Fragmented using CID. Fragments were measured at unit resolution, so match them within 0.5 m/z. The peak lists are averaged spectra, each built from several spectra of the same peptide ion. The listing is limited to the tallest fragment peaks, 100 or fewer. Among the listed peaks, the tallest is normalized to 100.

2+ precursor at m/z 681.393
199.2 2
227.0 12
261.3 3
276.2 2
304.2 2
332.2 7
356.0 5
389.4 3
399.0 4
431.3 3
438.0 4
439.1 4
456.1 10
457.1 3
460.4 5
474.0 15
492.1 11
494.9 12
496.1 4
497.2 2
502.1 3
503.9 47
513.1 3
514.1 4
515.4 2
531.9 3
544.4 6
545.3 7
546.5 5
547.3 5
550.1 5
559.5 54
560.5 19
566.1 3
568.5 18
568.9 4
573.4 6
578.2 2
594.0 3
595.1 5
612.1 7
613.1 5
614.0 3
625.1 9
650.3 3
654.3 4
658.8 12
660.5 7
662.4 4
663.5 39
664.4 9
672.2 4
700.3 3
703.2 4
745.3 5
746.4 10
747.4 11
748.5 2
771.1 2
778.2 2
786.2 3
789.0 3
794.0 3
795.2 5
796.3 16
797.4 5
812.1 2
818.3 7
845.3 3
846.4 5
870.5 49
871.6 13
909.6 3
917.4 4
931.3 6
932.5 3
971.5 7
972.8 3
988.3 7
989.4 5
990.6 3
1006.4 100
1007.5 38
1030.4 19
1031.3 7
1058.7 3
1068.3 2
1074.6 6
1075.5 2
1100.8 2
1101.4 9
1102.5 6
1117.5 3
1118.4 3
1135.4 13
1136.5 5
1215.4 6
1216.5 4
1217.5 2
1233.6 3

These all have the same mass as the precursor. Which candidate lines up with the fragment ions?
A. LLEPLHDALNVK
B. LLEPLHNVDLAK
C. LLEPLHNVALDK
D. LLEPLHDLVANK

It's D: LLEPLHDLVANK. How many b and y ions match? 16 for A, 15 for B, 15 for C and 22 for D.

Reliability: 99%
Peak assignments: 1006.4: y9, 503.9: y9^2, 1007.5: y9 13C, 1030.4: b9, 568.5: y10^2, 796.3: y7, 1135.4: y10, 494.9: y9-H2O^2, 227.0: b2, 1101.4: b10, 625.1: y11^2, 1031.3: b9 13C, 818.3: b7, 1102.5: b10 13C, 931.3: b8, 356.0: b3, 797.4: y7 13C, 1136.5: y10 13C, 703.2: b6, 1117.5: y10-H2O, 566.1: b5